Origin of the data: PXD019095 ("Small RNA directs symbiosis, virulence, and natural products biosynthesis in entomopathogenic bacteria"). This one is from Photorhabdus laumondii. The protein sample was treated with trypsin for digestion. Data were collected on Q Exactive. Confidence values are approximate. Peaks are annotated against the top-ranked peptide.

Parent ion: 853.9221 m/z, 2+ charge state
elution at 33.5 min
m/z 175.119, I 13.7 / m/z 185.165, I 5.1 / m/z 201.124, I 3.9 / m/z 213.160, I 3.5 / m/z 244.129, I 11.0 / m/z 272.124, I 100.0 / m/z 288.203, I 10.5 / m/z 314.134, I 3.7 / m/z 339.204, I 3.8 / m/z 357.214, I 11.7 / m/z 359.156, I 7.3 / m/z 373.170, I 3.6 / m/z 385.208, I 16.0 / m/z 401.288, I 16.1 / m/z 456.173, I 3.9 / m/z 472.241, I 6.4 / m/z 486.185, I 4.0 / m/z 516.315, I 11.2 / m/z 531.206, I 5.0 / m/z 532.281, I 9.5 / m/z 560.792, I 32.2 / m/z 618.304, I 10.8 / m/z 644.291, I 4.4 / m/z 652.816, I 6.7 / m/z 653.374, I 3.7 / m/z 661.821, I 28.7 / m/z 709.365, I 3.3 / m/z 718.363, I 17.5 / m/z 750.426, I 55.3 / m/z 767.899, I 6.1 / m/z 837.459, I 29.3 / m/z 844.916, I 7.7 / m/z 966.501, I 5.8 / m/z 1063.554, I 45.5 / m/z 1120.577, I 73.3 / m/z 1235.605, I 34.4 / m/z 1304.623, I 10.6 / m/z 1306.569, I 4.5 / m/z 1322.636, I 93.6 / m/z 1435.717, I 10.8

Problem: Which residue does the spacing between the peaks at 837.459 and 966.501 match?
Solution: The two peaks differ by 129.042; this matches glutamate (E), residue mass 129.043.

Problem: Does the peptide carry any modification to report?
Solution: Negative.

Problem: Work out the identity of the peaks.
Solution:
| m/z | ion |
|---|---|
| 175.119 | y1 |
| 185.165 | int(VI-28) |
| 201.124 | int(IS) |
| 213.160 | int(VI) |
| 244.129 | a3 |
| 272.124 | b3 |
| 288.203 | y2 |
| 314.134 | int(PES) |
| 357.214 | a4 |
| 373.170 | int(ISDG) |
| 385.208 | b4 |
| 401.288 | y3 |
| 472.241 | b5 |
| 516.315 | y4 |
| 532.281 | y9(2+) |
| 560.792 | y10(2+) |
| 618.304 | y11(2+) |
| 644.291 | b7 |
| 652.816 | y12-18(2+) |
| 653.374 | y5 |
| 661.821 | y12(2+) |
| 709.365 | y13-18(2+) |
| 718.363 | y13(2+) |
| 750.426 | y6 |
| 767.899 | y14(2+) |
| 837.459 | y7 |
| 844.916 | p-18(2+) |
| 966.501 | y8 |
| 1063.554 | y9 |
| 1120.577 | y10 |
| 1235.605 | y11 |
| 1304.623 | y12-18 |
| 1322.636 | y12 |
| 1435.717 | y13 |

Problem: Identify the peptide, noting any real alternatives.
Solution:
* GDVISDGPESPHDILR	99%

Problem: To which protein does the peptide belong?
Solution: DNA-directed RNA polymerase subunit beta' (rpoC, Q7N9A3), residues 1207 to 1222.

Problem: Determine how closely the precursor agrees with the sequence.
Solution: Theoretical m/z 853.9208; mass error +1.5 ppm.